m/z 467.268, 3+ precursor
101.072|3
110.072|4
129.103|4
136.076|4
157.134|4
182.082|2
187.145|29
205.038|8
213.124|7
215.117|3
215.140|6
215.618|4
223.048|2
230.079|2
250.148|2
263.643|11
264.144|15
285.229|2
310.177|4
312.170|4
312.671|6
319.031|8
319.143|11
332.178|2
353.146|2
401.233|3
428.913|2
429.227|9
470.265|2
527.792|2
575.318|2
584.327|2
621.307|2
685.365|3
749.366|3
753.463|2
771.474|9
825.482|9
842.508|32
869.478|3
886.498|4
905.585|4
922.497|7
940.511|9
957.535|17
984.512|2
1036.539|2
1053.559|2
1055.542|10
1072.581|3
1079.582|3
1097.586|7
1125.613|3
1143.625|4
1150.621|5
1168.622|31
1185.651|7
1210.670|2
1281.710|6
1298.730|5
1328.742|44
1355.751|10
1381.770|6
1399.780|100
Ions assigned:
842.508	y_7
957.535	y_8 +D
1072.581	y_9 +D
1185.651	y_10 +L
1298.730	y_11 +L
215.140	b_2 +TL
984.512	b_8
1055.542	b_9 +A
825.482	y_7-NH3
940.511	y_8-NH3
470.265	y_8-H2O++
1168.622	y_10-NH3
584.327	y_10-H2O++
1281.710	y_11-NH3
187.145	a_2
1399.780	p
Putative peptide: TLLDDRRNAVRA
Probability: 99%
Chemical formula: C57H102N22O19
Monoisotopic mass: 1398.7692 Da
Cleavages seen: 7 of 11
Organism: Homo sapiens

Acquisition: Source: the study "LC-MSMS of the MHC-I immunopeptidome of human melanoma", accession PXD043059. The sample was prepared from Homo sapiens. Take into account that no protease digestion was applied to these peptides. The measurements were made on orbitrap.